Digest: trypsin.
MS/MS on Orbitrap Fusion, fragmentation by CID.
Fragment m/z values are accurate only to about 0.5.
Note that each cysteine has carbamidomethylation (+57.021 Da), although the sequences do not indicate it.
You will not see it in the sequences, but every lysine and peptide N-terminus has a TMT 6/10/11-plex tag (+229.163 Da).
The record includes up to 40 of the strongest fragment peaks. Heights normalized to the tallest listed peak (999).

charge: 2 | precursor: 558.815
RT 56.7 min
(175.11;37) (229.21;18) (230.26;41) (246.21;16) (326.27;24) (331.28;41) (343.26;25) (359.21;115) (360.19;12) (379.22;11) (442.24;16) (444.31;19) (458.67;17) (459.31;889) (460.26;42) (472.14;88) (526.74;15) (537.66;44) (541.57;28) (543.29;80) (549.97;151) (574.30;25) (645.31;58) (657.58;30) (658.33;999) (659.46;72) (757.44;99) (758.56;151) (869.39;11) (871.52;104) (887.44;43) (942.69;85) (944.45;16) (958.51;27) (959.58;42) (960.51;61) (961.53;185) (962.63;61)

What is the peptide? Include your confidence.
ELADVNAR (99%)

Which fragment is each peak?
y1+ (175.11), y4++ (230.26), y2+ (246.21), a1+ (331.28), y3-NH3+ (343.26), b1+ (359.21), a2+ (444.31), y4+ (459.31), y4+ isotope (460.26), b2+ (472.14), b3+ (543.29), p-H2O++ (549.97), y5+ (574.30), y6+ (645.31), b4+ (658.33), b4+ isotope (659.46), b5+ (757.44), y7+ (758.56), b6+ (871.52), b7+ (942.69)

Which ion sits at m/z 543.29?
m/z: 543.29 | Ion: b3+ | Description: the first 3 residues (ELA), charge 1+

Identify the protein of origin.
NAD(+) synthase (glutamine-hydrolyzing) (PAPYR_5940, A0ABQ8UGK2), residues 361 to 368.

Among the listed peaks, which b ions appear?
b1, b2, b3, b4, b5, b6 and b7.